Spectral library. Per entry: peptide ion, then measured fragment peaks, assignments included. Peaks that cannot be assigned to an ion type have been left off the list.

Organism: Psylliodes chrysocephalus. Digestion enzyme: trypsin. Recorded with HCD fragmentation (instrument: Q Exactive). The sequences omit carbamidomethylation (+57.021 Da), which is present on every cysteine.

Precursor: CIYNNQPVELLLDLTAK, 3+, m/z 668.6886
147.113: 20 (y1)
169.134: 77 (int PV-CO)
187.144: 14 (int LT-CO)
197.129: 33 (int PV)
199.181: 21 (int LL-CO)
201.124: 30 (y2-NH3)
215.138: 19 (int LT)
218.151: 18 (y2)
227.176: 11 (int LL)
229.119: 18 (int VE)
243.134: 13 (int EL)
246.126: 62 (a2)
274.122: 54 (b2)
278.112: 11 (int YN)
319.198: 33 (y3)
326.171: 58 (int PVE)
342.202: 24 (int VEL)
432.281: 31 (y4)
437.185: 38 (b3)
439.253: 14 (int PVEL)
455.284: 9 (int VELL)
520.215: 17 (int YNNQ)
547.309: 52 (y5)
551.230: 42 (b4)
606.367: 15 (y11^2+)
648.240: 15 (b5-NH3)
660.393: 98 (y6)
665.269: 24 (b5)
773.477: 71 (y7)
776.305: 59 (b6-NH3)
793.328: 92 (b6)
886.561: 49 (y8)
997.602: 18 (y9-H2O)
1015.603: 100 (y9)
1101.470: 13 (b9-NH3)
1114.673: 17 (y10)
1118.496: 12 (b9)
1211.727: 51 (y11)
Confidence: 99%

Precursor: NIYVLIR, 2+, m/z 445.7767
72.081: 7 (immonium V)
86.097: 100 (immonium L/I)
87.056: 3 (a1)
136.076: 11 (immonium Y)
175.119: 9 (y1)
199.180: 28 (int LI-CO)
200.139: 84 (a2)
227.175: 7 (int LI)
228.134: 16 (b2)
235.143: 2 (int YV-CO)
263.138: 2 (int YV)
271.176: 1 (y2-NH3)
288.201: 3 (y2)
384.260: 2 (y3-NH3)
391.195: 1 (b3)
401.287: 10 (y3)
500.355: 16 (y4)
663.418: 38 (y5)
Confidence: 98%

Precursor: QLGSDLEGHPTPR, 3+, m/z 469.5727
101.071: 10 (a1)
110.072: 70 (immonium H)
117.066: 11 (int GS-CO)
145.061: 12 (int GS)
167.093: 15 (int GH-CO)
175.119: 12 (y1)
195.088: 20 (int GH)
214.155: 47 (a2)
224.139: 16 (b2-H2O)
225.123: 41 (b2-NH3)
235.639: 21 (y4^2+)
242.077: 14 (int GSD-H2O)
242.150: 4 (b2)
255.145: 4 (y2-NH3)
260.087: 22 (int GSD)
272.171: 20 (y2)
304.169: 16 (y5^2+)
332.680: 24 (y6^2+)
373.218: 6 (y3)
388.196: 11 (y7-H2O^2+)
397.200: 25 (y7^2+)
452.260: 14 (y4-H2O)
453.743: 53 (y8^2+)
460.221: 12 (b9-H2O^2+)
463.569: 72 (parent-H2O^3+)
463.902: 77 (parent-H2O^3+ iso1)
483.221: 20 (b5-H2O)
511.257: 62 (y9^2+)
554.776: 22 (y10^2+)
574.280: 13 (y11-H2O^2+)
583.283: 100 (y11^2+)
596.303: 6 (b6-H2O)
607.331: 11 (y5)
639.825: 4 (y12^2+)
640.323: 5 (y12^2+ iso1)
664.356: 33 (y6)
725.348: 6 (b7-H2O)
782.369: 28 (b8-H2O)
793.395: 21 (y7)
Confidence: 99%

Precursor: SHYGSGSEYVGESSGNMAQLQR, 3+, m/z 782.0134
175.119: 36 (y1)
187.071: 21 (int GE)
225.099: 28 (b2)
256.092: 7 (int GSE-H2O)
274.103: 11 (int GSE)
303.177: 43 (y2)
346.135: 5 (int SSGN)
388.163: 19 (b3)
416.261: 47 (y3)
475.690: 5 (b9-H2O^2+)
484.689: 21 (b9^2+)
534.225: 6 (b10^2+)
544.320: 51 (y4)
546.270: 5 (y10^2+)
562.739: 13 (b11^2+)
615.358: 89 (y5)
676.268: 10 (b7)
746.399: 39 (y6)
787.302: 16 (b8-H2O)
805.310: 73 (b8)
860.447: 36 (y7)
865.336: 7 (b17^2+)
917.465: 83 (y8)
940.381: 12 (a9)
950.367: 6 (b9-H2O)
968.374: 100 (b9)
987.475: 6 (y9-NH3)
1004.494: 54 (y9)
1039.448: 5 (a10)
1067.441: 62 (b10)
1074.508: 10 (y10-NH3)
1091.523: 60 (y10)
1124.466: 18 (b11)
1220.571: 16 (y11)
1253.504: 22 (b12)
1259.571: 6 (y12-H2O)
1260.572: 18 (y12-NH3)
1277.593: 64 (y12)
1340.530: 5 (b13)
Confidence: 99%